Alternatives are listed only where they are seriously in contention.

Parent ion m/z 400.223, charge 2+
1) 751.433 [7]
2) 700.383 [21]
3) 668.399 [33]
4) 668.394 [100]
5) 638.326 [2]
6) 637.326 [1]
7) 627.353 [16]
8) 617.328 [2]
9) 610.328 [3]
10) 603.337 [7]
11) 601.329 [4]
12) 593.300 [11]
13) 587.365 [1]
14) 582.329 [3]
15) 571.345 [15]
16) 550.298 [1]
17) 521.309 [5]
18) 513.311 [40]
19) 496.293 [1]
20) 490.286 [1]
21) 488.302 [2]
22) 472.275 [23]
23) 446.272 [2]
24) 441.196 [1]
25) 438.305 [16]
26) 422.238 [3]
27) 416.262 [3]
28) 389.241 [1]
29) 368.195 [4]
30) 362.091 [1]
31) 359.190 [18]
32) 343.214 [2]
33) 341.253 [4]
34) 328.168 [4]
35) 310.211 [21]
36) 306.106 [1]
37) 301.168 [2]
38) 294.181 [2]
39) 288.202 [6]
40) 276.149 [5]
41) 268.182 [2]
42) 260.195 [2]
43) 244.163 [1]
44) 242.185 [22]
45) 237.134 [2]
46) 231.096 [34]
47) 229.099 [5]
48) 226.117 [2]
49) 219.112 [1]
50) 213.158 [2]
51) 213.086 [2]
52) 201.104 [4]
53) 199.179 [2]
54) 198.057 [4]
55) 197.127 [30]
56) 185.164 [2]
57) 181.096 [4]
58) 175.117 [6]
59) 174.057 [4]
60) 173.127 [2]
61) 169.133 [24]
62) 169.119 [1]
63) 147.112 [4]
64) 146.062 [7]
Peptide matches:
1. MPVIKPD (confidence 0.98)
Modified residues: none
Chemical formula: C36H62N8O10S
Calculated mass: 798.4310 Da
Intensity explained: 32%
Backbone bonds with an ion: 5 of 6
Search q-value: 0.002
Protein: Propionyl-CoA carboxylase alpha chain, mitochondrial (PCCA, P05165)
Taxon: Homo sapiens
Measured neutral mass: 798.431 Da
Residues whose order the peaks leave open: P6-D7
What each peak is:
- y2, 231.096
- y6, 668.399
- y4, 472.275
- int PVI, 310.211
- y3, 359.190
- int PVIK, 438.305
- y5, 571.345
- b2, 229.099
- b3, 328.168
- int VIK, 341.253
- a2, 201.104
- y2-H2O, 213.086

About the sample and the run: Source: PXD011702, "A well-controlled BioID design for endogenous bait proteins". Biological source: Homo sapiens. Sample details: strain: HCT116; material: cells; treatment: doxorubicin and biotin; dose: doxorubicin 1 µM; biotin 50 µM; time: 24 h; medium: McCoy's 5A with dialyzed FBS; extract: streptavidin enrichment of biotinylated proteins. Enzyme used for proteolysis: trypsin. Acquisition was done on Q Exactive. Fragments with a clear isotope pattern were recalculated as singly charged ions.